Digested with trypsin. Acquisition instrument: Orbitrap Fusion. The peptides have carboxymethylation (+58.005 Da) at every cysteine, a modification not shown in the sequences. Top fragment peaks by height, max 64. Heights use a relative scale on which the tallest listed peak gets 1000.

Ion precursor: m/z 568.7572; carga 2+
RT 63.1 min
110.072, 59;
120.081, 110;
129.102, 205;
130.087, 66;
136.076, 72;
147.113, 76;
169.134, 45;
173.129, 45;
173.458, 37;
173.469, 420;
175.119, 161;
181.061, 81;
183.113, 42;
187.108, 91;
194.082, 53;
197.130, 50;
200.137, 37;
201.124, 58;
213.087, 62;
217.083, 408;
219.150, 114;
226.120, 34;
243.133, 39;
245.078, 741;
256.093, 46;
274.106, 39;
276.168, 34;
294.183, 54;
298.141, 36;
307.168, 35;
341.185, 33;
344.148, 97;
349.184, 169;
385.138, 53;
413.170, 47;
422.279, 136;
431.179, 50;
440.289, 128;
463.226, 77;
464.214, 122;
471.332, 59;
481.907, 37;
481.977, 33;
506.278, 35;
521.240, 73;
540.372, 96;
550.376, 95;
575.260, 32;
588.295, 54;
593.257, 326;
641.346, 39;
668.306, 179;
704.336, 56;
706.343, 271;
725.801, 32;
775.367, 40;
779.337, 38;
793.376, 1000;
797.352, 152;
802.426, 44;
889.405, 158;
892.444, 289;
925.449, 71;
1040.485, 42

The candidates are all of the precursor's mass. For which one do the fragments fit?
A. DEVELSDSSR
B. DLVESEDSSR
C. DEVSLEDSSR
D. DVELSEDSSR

Answer C: DEVSLEDSSR. A count of matched b and y ions gives 7 for A, 4 for B, 10 for C and 6 for D.

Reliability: secure
Peak assignments:
| m/z | ion |
|---|---|
| 793.376 | y7+ |
| 245.078 | b2+ |
| 217.083 | a2+ |
| 593.257 | y5+ |
| 892.444 | y8+ |
| 706.343 | y6+ |
| 349.184 | y3+ |
| 175.119 | y1+ |
| 464.214 | y4+ |
| 344.148 | b3+ |
| 187.108 | internal VS |
| 201.124 | internal SL |
| 431.179 | b4+ |
| 413.170 | b4-H2O+ |
| 173.129 | internal SL-CO |
| 183.113 | internal SL-H2O |
| 775.367 | y7-H2O+ |